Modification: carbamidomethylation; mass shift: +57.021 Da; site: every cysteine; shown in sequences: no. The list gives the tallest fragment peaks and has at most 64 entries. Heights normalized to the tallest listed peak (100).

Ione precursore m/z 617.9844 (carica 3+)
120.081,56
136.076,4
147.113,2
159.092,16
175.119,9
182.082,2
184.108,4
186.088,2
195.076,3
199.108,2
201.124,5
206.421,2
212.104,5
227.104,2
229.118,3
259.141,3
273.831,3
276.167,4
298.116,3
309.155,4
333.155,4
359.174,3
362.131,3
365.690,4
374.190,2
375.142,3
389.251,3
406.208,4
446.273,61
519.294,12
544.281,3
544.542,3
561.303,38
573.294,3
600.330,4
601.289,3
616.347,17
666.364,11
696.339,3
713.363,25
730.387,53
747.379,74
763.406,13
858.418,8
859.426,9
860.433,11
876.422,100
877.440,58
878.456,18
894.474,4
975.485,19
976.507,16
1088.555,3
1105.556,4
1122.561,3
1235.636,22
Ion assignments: y1 175.119; y2 276.167; y3 389.251; y4 446.273; y5 561.303; y6 747.379; y6++ 374.190; y7 876.422; y8 975.485; y9 1122.561; b2 212.104; b3 309.155; b4 406.208; b6 616.347; b7 730.387; b10 1105.556; y2-NH3 259.141; y5-NH3 544.281; y7-H2O 858.418; y13-H2O++ 763.406; b2-NH3 195.076; b7-NH3 713.363; b8-NH3 860.433; b10-NH3 1088.555; a2 184.108; internal-VE-CO 201.124; internal-VE 229.118; internal-PPPIN 519.294; internal-PPPINF 666.364; Imm-F 120.081; Imm-W 159.092
Interpretation: NPPPPINFVEWDGLTR, probability 99%
PTMs: none
Molecular formula: C86H126N22O24
Calculated monoisotopic mass: 1850.9315 Da
Precursor mass error: -0.1 ppm
From protein: rRNA adenine N(6)-methyltransferase (LOC113501944, A0A7E5WEG2)
Protein positions: 206-221

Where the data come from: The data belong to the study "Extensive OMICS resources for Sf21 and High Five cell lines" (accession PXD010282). The study covers Spodoptera frugiperda and Trichoplusia ni. Recorded for this sample: strain: High Five; material: cells; extract: tryptic peptides, high pH reversed-phase prefractionated; method: MaxQuant Andromeda peak list, HCD FTMS. The protease here was trypsin. Peaks come from MaxQuant's processed lists, in which most multiply charged fragments are given as 1+.